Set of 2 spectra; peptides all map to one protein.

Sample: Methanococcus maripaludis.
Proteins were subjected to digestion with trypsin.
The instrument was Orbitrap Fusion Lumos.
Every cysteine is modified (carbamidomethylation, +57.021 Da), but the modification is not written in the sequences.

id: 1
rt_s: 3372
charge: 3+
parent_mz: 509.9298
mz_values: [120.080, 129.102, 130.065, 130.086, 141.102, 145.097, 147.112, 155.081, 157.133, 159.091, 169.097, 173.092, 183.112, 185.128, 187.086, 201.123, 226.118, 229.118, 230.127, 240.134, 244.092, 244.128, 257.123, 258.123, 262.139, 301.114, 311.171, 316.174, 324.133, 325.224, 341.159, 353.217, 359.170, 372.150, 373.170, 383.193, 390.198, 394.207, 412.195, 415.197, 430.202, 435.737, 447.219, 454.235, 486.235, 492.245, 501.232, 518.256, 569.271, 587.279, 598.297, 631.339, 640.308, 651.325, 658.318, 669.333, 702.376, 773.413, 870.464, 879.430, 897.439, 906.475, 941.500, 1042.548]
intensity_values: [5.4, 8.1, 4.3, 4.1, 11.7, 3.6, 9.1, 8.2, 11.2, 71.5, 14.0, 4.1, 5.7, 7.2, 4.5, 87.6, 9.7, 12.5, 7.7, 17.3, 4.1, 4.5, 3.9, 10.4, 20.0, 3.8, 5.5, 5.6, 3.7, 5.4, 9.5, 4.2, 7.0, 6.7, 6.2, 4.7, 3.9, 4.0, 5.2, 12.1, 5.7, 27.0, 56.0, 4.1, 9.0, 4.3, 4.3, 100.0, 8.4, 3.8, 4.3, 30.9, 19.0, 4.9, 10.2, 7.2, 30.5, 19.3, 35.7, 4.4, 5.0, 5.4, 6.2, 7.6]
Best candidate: DLWATAPAAIAGQDK (prob. 99%)
Fragment assignments: y1-H2O (129.102), y1-NH3 (130.086), internal AP-CO (141.102), internal AT-CO (145.097), y1 (147.112), internal AT-H2O (155.081), internal AI-CO (157.133), immonium W (159.091), internal AP (169.097), internal AT (173.092), internal AI (185.128), a2 (201.123), b2 (229.118), internal WA-CO (230.127), internal APA (240.134), internal QD (244.092), y2-H2O (244.128), internal AGQ (257.123), internal WA (258.123), y2 (262.139), internal GQD (301.114), internal APAA (311.171), y6^2 (316.174), internal WAT-H2O (341.159), internal PAAI (353.217), internal WAT (359.170), internal AGQD (372.150), y3-NH3 (373.170), y3 (390.198), b3 (415.197), y9^2 (435.737), y4 (447.219), b4 (486.235), y5-NH3 (501.232), y5 (518.256), b5-H2O (569.271), b5 (587.279), y6 (631.339), b6-H2O (640.308), b6 (658.318), y7 (702.376), y8 (773.413), y9 (870.464), b9-H2O (879.430), b9 (897.439), y10 (941.500), y11 (1042.548)

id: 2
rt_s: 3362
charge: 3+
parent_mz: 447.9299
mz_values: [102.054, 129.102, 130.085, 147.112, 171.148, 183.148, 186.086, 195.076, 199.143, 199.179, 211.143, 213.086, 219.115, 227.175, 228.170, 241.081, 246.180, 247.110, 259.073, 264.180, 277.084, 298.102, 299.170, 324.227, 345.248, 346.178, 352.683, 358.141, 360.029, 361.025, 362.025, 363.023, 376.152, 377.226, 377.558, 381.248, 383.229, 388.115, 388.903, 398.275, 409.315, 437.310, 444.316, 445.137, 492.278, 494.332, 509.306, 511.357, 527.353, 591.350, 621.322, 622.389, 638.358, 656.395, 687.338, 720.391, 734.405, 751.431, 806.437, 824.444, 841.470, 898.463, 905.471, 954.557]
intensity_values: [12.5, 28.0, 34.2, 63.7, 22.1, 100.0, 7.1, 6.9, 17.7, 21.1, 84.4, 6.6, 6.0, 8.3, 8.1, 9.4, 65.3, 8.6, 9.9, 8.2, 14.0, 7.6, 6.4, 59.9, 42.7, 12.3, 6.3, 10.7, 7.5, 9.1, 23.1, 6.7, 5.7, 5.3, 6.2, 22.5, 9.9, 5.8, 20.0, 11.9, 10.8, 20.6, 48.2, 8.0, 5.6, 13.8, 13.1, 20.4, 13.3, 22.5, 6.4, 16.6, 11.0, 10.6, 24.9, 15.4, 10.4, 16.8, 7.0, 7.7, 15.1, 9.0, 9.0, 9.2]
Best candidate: IPLLGQEM[Oxidation]VVVK (prob. 95%)
Fragment assignments: immonium E (102.054), y1-H2O (129.102), y1-NH3 (130.085), y1 (147.112), internal VV-CO (171.148), a2 (183.148), internal GQ (186.086), internal VV (199.143), internal LL-CO (199.179), b2 (211.143), internal M[Oxidation]V-CO (219.115), internal LL (227.175), y2-H2O (228.170), y2 (246.180), internal M[Oxidation]V (247.110), internal EM[Oxidation]-H2O (259.073), internal EM[Oxidation] (277.084), internal LGQ (299.170), b3 (324.227), y3 (345.248), internal M[Oxidation]VV (346.178), internal EM[Oxidation]V-H2O (358.141), internal EM[Oxidation]V (376.152), internal PLLG (381.248), a4 (409.315), b4 (437.310), y4 (444.316), b5 (494.332), internal PLLGQ (509.306), y5-CH4SO (527.353), y5 (591.350), b6 (622.389), y6-CH4SO (656.395), y6 (720.391), b7-NH3 (734.405), b7 (751.431), y8-CH4SO (841.470), b8 (898.463), y8 (905.471), y9-CH4SO (954.557)

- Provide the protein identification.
  S-layer protein (slp, Q6M088).

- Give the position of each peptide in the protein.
  DLWATAPAAIAGQDK (103-117), IPLLGQEMVVVK (251-262).

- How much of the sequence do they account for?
  27 of 575 residues, which is 5%.